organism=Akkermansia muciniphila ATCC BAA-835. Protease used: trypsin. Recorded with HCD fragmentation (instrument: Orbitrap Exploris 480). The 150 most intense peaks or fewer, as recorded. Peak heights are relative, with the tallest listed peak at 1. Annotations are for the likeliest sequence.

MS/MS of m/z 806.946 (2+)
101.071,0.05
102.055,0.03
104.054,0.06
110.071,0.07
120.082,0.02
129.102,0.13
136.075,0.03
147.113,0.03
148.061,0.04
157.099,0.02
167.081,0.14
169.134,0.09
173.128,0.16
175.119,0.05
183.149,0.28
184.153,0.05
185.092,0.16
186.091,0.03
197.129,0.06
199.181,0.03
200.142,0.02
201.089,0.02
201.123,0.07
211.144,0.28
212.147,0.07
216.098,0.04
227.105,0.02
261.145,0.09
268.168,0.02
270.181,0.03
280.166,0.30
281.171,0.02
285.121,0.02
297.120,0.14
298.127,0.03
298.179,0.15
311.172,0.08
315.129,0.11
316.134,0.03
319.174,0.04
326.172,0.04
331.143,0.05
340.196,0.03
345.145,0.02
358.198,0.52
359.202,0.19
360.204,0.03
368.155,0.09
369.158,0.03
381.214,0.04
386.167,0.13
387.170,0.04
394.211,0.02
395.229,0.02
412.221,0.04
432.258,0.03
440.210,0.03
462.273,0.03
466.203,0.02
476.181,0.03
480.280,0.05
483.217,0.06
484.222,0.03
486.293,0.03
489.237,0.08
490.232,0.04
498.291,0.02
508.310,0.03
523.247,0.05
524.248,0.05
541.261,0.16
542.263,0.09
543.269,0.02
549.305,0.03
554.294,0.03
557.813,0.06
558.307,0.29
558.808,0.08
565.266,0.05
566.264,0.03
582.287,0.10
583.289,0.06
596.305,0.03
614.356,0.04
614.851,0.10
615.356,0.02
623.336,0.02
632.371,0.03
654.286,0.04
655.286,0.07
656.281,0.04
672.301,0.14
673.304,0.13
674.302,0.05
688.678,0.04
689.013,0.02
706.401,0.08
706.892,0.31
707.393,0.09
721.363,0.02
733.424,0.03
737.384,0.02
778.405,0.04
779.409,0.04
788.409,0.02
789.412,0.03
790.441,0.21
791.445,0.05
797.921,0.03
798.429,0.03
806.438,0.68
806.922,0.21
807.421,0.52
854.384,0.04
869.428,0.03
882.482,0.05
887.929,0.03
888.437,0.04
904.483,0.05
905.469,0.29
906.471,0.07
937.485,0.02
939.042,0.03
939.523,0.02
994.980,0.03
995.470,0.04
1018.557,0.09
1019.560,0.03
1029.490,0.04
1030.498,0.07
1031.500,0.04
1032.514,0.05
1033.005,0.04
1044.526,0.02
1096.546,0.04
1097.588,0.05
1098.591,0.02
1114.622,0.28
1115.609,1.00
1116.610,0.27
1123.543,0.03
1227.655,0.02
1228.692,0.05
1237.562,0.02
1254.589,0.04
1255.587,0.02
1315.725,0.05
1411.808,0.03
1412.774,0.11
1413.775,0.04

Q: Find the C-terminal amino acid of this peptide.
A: Arginine (R).

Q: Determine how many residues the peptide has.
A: 16 amino acid residues.

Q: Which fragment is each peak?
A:
175.119 → y1+
319.174 → y3+
432.258 → y4+
632.371 → y6+
733.424 → y7+
790.441 → y8+
905.469 → y9+
1018.557 → y10+
1115.609 → y11+
558.307 → y11++
1228.692 → y12+
614.851 → y12++
1315.725 → y13+
1412.774 → y14+
706.892 → y14++
201.123 → b2+
298.179 → b3+
498.291 → b5+
888.437 → y9-NH3+
1097.588 → y11-H2O+
549.305 → y11-H2O++
280.166 → b3-H2O+
480.280 → b5-H2O+
173.128 → a2+
270.181 → a3+
157.099 → int. PS-CO
167.081 → int. PS-H2O
169.134 → int. VP-CO
183.149 → int. LP-CO
185.092 → int. PS
197.129 → int. VP
211.144 → int. LP
326.172 → int. PLN(deam)
395.229 → int. PSLP
508.310 → int. PSLPL
184.153 → int. LP-CO isotope
212.147 → int. LP isotope
281.171 → b3-H2O+ isotope
558.808 → y11++ isotope
615.356 → y12++ isotope
707.393 → y14++ isotope
791.445 → y8+ isotope
906.471 → y9+ isotope
1019.560 → y10+ isotope
1098.591 → y11-H2O+ isotope
1116.610 → y11+ isotope
1413.775 → y14+ isotope

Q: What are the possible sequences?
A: TVPSLPLN(deam)GTTVIGSR
Assignment confidence: 99%
Runners-up: n/a

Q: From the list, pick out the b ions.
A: b2, b3 and b5.

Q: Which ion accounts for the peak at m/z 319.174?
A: You are looking at y3+ at m/z 319.174, which corresponds to the last 3 residues (GSR), charge 1+.

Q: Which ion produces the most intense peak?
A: m/z 1115.609 is identified as y11+, representing the last 11 residues (PLNGTTVIGSR), charge 1+.